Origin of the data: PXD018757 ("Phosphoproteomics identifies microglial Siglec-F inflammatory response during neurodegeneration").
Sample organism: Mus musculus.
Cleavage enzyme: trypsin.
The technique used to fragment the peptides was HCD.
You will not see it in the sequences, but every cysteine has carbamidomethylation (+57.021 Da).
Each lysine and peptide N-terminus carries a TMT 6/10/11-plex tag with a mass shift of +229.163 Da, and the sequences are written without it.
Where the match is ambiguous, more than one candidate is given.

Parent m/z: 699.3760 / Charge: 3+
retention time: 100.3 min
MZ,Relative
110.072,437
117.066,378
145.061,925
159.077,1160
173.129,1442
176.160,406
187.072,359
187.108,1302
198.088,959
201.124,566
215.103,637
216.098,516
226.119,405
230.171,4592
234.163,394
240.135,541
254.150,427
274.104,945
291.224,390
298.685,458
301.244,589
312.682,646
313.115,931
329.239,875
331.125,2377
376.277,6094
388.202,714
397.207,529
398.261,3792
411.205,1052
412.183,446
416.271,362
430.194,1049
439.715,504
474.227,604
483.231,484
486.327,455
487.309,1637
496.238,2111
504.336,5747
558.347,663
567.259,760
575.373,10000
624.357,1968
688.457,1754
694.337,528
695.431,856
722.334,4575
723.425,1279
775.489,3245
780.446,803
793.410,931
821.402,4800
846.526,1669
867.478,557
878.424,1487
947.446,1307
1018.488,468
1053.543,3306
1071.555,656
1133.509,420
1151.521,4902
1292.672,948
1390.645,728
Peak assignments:
117.066	internal GS-CO
145.061	internal GS
159.077	internal SA
173.129	internal SI-CO
187.072	internal AD
187.108	internal DV-CO
198.088	internal GSA-H2O
201.124	internal SI
215.103	internal DV
216.098	internal GSA
230.171	whole tag
274.104	internal SAD
301.244	a1
329.239	b1
331.125	internal GSAD
376.277	y1
398.261	b2-H3PO4
486.327	y2-H2O
487.309	y2-NH3
496.238	b2
504.336	y2
558.347	y3-NH3
575.373	y3
624.357	b4-H3PO4
688.457	y4
694.337	a4
722.334	b4
723.425	b5-H3PO4
775.489	y5
780.446	b6-H3PO4
793.410	a5
821.402	b5
846.526	y6
867.478	b7-H3PO4
878.424	b6
947.446	b7-H2O
1018.488	b8-H2O
1053.543	b9-H3PO4
1133.509	b9-H2O
1151.521	b9
1390.645	b12-H2O
Proposed sequence: VS[Phospho]PEVGSADVASIAQK (0.99)
Modified residues: phosphorylation on S2; Formula: C82[13C]8H153N20[15N]2O32P; Calculated mass: 2095.0968 Da; Precursor mass error: +4.5 ppm; Matched intensity: 86%; Cleavages seen: 12 of 15; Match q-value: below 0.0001; Measured neutral mass: 2095.106 Da; Order not shown by the fragments: P3-E4, S7-D9